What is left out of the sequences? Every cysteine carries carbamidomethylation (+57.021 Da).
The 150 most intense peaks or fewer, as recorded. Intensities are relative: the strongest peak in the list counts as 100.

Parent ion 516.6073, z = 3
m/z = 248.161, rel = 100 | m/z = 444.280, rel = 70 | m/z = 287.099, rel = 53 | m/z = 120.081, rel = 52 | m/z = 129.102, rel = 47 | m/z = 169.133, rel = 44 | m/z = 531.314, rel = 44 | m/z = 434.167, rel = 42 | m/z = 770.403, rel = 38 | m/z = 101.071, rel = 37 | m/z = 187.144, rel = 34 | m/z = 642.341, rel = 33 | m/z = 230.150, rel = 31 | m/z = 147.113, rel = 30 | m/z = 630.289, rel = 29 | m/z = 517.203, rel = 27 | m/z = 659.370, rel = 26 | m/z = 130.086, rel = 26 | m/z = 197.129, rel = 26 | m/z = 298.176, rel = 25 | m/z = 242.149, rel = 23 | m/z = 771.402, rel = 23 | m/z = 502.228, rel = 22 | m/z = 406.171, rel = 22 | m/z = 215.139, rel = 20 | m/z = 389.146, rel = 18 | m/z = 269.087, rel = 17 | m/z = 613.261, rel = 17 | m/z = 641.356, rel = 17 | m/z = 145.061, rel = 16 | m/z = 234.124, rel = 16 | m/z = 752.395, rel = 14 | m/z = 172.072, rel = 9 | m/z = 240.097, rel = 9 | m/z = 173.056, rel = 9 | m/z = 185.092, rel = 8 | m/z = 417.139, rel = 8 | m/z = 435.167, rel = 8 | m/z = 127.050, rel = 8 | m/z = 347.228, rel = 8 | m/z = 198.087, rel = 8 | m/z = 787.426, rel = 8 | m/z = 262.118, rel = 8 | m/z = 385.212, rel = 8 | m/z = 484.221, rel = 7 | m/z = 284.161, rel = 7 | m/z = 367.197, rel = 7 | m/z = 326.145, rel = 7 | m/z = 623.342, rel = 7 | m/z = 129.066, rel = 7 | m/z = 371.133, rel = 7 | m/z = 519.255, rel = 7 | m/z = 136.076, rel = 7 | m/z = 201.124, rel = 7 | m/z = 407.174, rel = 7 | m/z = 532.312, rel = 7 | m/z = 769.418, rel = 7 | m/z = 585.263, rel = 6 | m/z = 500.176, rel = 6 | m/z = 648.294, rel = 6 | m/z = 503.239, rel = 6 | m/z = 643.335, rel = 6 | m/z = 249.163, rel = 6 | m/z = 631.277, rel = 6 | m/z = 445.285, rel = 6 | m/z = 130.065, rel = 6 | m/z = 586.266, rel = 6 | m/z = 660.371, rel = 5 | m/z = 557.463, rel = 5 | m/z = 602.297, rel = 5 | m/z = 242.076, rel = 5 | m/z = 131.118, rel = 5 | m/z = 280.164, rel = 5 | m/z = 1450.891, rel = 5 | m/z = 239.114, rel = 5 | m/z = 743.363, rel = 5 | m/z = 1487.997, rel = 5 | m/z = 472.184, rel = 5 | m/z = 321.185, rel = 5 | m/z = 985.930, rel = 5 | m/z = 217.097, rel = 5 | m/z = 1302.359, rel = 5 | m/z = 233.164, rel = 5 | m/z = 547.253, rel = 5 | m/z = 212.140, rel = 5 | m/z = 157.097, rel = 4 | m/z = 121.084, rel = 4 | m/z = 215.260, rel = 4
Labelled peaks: y1 at 147.113; y2 at 248.161; y3 at 347.228; y4 at 444.280; y5 at 531.314; y6 at 659.370; y7 at 787.426; b2 at 173.056; b3 at 287.099; b4 at 434.167; b5 at 547.253; b6 at 648.294; y1-H2O at 129.102; y1-NH3 at 130.086; y2-H2O at 230.150; y6-H2O at 641.356; y6-NH3 at 642.341; y6-H2O 2+ at 321.185; y7-H2O at 769.418; y7-NH3 at 770.403; y7-H2O 2+ at 385.212; b3-H2O at 269.087; b4-NH3 at 417.139; b6-H2O at 630.289; b6-NH3 at 631.277; a2 at 145.061; a4 at 406.171; a5 at 519.255; internal SP-CO at 157.097; internal PV-CO at 169.133; internal GN at 172.072; internal SP at 185.092; internal LT-CO at 187.144; internal PV at 197.129; internal VT at 201.124; internal LT at 215.139; internal NF-CO at 234.124; internal LQ at 242.149; internal NF at 262.118; internal PVT-H2O at 280.164; internal SPV at 284.161; internal PVT at 298.176; immonium Q at 101.071; immonium F at 120.081; immonium F 13C at 121.084; y2 13C at 249.163; a4 13C at 407.174; b4 13C at 435.167; y4 13C at 445.285; y5 13C at 532.312; y6 13C at 660.371; y7-NH3 13C at 771.402
ID: N(+0.98)GNFLTLQQSPVTK
Match confidence: probable
Lower-ranked matches: NGN(+0.98)FLTLQQSPVTK [unlikely]
PTMs: deamidation on N1
Theoretical neutral mass: 1546.7991 Da
Backbone bonds with an ion: 12 of 13
Precursor neutral mass: 1546.800 Da

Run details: The biological material was derived from Homo sapiens. Experimental condition: strain: primary human umbilical vein endothelial cells (HUVEC); material: cells; extract: nuclear protein fraction; treatment: untreated control; method: Q Exactive, data-dependent label-free. Peptides were generated by digestion with trypsin. Fragmentation technique: HCD.